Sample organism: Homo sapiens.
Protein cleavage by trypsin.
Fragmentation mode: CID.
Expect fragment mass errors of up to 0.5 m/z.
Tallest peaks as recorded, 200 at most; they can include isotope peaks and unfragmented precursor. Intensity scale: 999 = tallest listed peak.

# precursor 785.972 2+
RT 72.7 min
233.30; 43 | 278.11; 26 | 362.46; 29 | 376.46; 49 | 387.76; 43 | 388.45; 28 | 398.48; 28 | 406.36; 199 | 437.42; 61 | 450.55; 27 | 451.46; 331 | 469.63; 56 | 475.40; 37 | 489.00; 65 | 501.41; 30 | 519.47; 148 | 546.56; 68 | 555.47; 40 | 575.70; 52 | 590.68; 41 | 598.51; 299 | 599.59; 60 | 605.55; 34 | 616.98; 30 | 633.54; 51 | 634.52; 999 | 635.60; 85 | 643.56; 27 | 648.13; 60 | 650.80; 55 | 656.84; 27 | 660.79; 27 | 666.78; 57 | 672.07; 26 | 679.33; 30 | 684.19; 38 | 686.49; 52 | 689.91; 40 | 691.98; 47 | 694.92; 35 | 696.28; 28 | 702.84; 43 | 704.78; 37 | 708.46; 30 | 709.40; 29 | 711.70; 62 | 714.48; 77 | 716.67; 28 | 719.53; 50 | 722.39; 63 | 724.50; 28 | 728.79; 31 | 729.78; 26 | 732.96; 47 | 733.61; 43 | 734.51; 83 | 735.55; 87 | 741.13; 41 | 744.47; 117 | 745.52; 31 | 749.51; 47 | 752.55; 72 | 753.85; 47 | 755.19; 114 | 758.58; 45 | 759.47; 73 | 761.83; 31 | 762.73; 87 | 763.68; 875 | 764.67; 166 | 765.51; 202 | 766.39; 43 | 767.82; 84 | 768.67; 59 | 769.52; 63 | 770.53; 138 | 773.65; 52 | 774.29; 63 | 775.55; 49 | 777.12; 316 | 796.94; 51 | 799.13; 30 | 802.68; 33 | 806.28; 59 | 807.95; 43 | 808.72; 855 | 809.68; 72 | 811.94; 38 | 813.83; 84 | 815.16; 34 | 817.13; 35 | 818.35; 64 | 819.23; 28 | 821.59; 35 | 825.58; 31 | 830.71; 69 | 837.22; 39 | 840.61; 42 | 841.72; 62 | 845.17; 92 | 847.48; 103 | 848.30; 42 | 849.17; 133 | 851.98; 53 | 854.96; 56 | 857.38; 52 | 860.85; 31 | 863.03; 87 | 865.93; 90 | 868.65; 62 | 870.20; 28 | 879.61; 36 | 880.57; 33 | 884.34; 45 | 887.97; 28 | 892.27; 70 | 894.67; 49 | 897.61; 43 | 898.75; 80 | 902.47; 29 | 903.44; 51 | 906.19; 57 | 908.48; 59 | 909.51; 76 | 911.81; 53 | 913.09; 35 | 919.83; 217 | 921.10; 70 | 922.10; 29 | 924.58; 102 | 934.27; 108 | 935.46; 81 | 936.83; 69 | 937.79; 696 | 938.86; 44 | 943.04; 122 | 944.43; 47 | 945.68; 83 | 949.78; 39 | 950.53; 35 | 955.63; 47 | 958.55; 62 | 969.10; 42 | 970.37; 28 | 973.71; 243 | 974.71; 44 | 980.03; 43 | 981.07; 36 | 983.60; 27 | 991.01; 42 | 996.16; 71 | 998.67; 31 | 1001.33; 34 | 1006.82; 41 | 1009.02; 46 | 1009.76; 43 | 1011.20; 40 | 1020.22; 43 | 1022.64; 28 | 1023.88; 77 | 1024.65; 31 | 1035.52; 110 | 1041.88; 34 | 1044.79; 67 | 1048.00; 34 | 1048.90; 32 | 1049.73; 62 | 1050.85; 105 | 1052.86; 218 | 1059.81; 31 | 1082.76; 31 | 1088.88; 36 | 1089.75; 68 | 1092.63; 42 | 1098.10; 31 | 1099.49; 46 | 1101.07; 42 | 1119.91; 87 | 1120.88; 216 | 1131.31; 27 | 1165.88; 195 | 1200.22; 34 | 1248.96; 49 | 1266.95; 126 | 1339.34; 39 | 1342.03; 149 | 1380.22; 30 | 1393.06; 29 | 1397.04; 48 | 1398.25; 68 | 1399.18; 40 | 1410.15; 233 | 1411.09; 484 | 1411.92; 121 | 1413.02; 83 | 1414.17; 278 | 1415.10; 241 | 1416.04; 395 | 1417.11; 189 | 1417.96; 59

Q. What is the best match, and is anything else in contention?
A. (+304.21)-TIDEPIFK(+304.21)
How sure: 99%

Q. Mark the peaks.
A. b1 = 406.36; y1 = 451.46; b2 = 519.47; y2 = 598.51; y2 M+1 = 599.59; b3 = 634.52; b3 M+1 = 635.60; y3 = 711.70; a4 = 735.55; b4 = 763.68; b4 M+1 = 764.67; p-H2O^2 = 777.12; y4 = 808.72; y4 M+1 = 809.68; y5 = 937.79; y5 M+1 = 938.86; a6 = 945.68; b6 = 973.71; b6 M+1 = 974.71; y6 = 1052.86; b7 = 1120.88; y7 = 1165.88

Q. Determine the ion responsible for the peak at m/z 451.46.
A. It is y1 at m/z 451.46: the last residue (K), charge 1+.

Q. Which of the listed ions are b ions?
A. b1, b2, b3, b4, b6 and b7.